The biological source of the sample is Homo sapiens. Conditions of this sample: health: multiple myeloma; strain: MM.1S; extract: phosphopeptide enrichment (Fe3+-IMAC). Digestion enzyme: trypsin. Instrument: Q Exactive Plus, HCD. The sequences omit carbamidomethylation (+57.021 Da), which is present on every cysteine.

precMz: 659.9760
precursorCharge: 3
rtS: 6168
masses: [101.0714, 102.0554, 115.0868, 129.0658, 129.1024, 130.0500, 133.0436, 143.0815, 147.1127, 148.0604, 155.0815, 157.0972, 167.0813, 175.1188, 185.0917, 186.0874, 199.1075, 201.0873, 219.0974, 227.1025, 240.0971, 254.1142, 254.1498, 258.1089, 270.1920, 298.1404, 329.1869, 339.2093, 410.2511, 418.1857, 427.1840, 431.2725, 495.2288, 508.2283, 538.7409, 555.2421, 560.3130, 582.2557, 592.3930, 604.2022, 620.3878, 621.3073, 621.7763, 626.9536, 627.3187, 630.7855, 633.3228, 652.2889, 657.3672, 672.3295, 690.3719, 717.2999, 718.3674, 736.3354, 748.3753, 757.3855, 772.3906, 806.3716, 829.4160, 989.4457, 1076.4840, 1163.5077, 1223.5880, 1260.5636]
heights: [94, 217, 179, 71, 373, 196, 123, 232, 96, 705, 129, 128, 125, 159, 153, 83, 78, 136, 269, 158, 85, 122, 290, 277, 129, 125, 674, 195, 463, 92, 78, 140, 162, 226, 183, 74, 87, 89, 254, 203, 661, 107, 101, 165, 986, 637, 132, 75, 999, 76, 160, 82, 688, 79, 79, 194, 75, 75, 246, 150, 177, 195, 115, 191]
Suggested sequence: RLS[+79.9663]APLPSSCGDPEKQR, 90%
Theoretical neutral mass: 1976.9139 Da
Mass error: -3.9 ppm
Cleavages seen: 13 of 16
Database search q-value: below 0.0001
Protein match: E3 ubiquitin-protein ligase RNF31 (RNF31, Q96EP0)
Location: 464-480
Observed mass: 1976.906 Da
Order not shown by the fragments: R1-L2, P5-L6, K15-Q16
Labelled peaks: Imm-Q at 101.0714; Imm-E at 102.0554; Imm-C(cam) at 133.0436; int(PS-CO) at 157.0972; int(PS-H2O) at 167.0813; y1+ at 175.1188; int(PS) at 185.0917; int(PE-CO) at 199.1075; b3++ at 219.0974; int(PE) at 227.1025; b2+ at 270.1920; y5++ at 329.1869; b3-H3PO4+ at 339.2093; b4-H3PO4+ at 410.2511; y3+ at 431.2725; y8++ at 495.2288; b4+ at 508.2283; y9++ at 538.7409; y4+ at 560.3130; y10++ at 582.2557; int(PSSCGD) at 604.2022; b6-H3PO4+ at 620.3878; y11-H2O++ at 621.7763; precursor-H3PO4+++ at 627.3187; y11++ at 630.7855; y5+ at 657.3672; a6+ at 690.3719; b6+ at 718.3674; y6+ at 772.3906; y7+ at 829.4160; y8+ at 989.4457; y9+ at 1076.4840; y10+ at 1163.5077; b12-H3PO4+ at 1223.5880; y11+ at 1260.5636